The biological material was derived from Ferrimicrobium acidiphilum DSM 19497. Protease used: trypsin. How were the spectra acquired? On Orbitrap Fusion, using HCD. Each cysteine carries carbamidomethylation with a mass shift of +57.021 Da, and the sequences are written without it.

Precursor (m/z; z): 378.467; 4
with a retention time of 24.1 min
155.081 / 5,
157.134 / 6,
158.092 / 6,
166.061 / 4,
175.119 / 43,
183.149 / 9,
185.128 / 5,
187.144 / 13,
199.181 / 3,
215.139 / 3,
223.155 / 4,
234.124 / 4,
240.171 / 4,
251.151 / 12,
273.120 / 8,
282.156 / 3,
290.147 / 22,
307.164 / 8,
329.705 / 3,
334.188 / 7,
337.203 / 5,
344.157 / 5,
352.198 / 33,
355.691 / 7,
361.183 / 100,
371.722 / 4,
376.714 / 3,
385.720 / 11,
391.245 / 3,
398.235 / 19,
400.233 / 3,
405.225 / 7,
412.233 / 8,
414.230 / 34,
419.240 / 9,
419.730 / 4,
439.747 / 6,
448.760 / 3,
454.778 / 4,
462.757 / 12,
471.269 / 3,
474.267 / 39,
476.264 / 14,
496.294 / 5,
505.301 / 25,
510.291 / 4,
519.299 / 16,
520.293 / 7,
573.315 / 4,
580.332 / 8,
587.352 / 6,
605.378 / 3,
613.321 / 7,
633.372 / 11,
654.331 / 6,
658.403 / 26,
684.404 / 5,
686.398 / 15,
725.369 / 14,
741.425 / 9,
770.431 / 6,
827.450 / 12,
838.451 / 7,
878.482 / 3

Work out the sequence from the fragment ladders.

The uncharged mass of the precursor at m/z 378.467 (4+) is 1509.839 Da.

Stepping through the y ions from the C-terminus, beginning from water plus a proton (19.018):
y1 175.119: +156.101 = R
y2 290.147: +115.028 = D
y3 361.183: +71.036 = A
y4 474.267: +113.084 = L/I
y5 587.352: +113.085 = L/I
y6 684.404: +97.052 = P
y7 741.425: +57.021 = G
y8 878.482: +137.057 = H
MH+ minus the last y ion: 632.36 = a stretch of undetermined residues

From the N-terminus, the b series, with one proton (1.007) as its origin:
b2 215.139: +214.132 = possibly L/I + T (order not shown)
b3 352.198: +137.059 = H
b5 520.293: +168.095 = possibly A + P (order not shown)
b6 633.372: +113.079 = L/I
b7 770.431: +137.059 = H
b8 827.450: +57.019 = G

These singly charged ions give only part of the sequence: (214.132 Da)H(168.095 Da)LHGPLLADR. Mass does not tell L from I, so L stands for either.

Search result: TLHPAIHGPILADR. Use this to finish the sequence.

214.132 = TL (calculated 214.132)
168.095 = PA (calculated 168.090)
Calculated mass 1509.842 Da; observed 1509.839 Da.

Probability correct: 0.99
Assigned peaks:
mz,ion
155.08,int GP
157.13,int AI-28
158.09,y1-17
175.12,y1
185.13,int AI
187.14,a2
215.14,b2
223.16,int LH-28
251.15,int LH
273.12,y2-17
290.15,y2
334.19,b3-18
344.16,y3-17
352.20,b3
361.18,y3
376.71,b7-18(2+)
385.72,b7(2+)
405.23,b8-18(2+)
414.23,b8(2+)
419.24,int LHPA
439.75,y8(2+)
462.76,b9(2+)
474.27,y4
476.26,int PAIHG
510.29,b10-18(2+)
519.30,b10(2+)
520.29,b5
573.32,int PAIHGP
580.33,y11(2+)
587.35,y5
605.38,a6
633.37,b6
684.40,y6
741.43,y7
770.43,b7
827.45,b8
878.48,y8